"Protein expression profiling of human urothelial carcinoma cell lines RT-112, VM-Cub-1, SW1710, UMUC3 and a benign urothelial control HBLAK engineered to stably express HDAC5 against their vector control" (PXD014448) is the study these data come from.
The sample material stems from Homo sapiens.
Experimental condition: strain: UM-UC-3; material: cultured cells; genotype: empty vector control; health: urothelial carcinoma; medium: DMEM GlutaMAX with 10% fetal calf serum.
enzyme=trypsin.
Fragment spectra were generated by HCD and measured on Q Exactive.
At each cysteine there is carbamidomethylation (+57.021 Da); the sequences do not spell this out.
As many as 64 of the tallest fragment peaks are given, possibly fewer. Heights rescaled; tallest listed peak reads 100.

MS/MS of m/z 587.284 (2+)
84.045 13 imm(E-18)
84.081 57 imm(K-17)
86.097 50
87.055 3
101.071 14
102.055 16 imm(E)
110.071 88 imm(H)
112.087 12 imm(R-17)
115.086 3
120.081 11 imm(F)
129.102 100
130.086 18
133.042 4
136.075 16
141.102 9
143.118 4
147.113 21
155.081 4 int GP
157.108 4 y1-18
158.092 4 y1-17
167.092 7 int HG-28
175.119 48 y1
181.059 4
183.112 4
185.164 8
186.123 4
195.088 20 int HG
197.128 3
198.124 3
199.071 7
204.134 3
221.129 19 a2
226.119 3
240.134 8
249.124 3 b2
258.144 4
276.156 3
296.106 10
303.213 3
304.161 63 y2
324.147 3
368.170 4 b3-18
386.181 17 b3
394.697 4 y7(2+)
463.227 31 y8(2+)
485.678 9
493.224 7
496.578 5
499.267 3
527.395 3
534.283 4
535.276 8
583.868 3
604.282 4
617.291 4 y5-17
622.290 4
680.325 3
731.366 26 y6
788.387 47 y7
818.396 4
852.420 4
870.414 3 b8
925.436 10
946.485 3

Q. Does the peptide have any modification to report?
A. None.

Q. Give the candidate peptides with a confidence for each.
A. TFHGPSKDER
Estimated confidence: 99%
Not ruled out: none found

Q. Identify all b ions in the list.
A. b2, b3 and b8.

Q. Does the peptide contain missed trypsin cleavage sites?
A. missed=1; after K7.

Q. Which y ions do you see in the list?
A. y1, y2, y6, y7 and y8.

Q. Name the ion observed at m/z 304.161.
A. m/z 304.161 is y2: the last 2 residues (ER), charge 1+.